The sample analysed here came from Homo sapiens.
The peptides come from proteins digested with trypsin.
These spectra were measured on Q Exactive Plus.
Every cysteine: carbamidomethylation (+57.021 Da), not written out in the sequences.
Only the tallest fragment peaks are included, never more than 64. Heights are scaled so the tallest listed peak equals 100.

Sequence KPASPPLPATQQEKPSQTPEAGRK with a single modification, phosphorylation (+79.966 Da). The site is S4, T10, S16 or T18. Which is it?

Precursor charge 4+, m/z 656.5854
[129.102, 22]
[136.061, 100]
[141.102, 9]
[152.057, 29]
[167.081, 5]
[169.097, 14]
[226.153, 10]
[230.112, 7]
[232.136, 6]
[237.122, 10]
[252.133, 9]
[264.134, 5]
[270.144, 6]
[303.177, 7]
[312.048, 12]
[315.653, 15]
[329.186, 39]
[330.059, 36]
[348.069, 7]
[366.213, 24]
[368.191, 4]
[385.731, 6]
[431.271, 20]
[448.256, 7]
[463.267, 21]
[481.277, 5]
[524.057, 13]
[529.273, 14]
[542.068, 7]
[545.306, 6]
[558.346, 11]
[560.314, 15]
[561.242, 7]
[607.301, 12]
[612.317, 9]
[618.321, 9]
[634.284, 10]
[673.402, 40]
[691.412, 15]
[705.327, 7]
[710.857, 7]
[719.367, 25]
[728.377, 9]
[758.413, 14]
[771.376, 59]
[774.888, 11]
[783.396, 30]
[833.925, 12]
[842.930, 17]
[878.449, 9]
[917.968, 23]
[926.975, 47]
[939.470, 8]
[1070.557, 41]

Modification at S4 explains b7 at 771.376, y15++ at 842.930 and y17++ at 926.975; modification at T10 does not. Evidence: b7 at 771.376, y17++ at 926.975 and y10 at 1070.557. Fits S4. Does not fit S16. With the modification on S4 there is a fit to b7 at 771.376, y17++ at 926.975 and y10 at 1070.557; with it on T18 there is not. The modification is assigned to S4: KPAS[Phospho]PPLPATQQEKPSQTPEAGRK.

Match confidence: 99%
Peak identities: 771.376 b7; 926.975 y17++; 1070.557 y10; 673.402 b7-H3PO4; 329.186 y6++; 783.396 y14-H2O++; 719.367 y13-H2O++; 366.213 b4-H3PO4; 917.968 y17-H2O++; 129.102 y1-H2O; 463.267 b5-H3PO4; 431.271 y4; 842.930 y15++; 560.314 y5; 169.097 PA internal; 758.413 y7; 833.925 y15-H2O++; 226.153 b2; 728.377 y13++; 141.102 PA-CO internal; 878.449 y16++; 252.133 PAT-H2O internal; 618.321 y17+++; 939.470 b9; 561.242 b5; 230.112 TQ internal; 270.144 PAT internal; 232.136 b5-H3PO4++; 385.731 b8-H3PO4++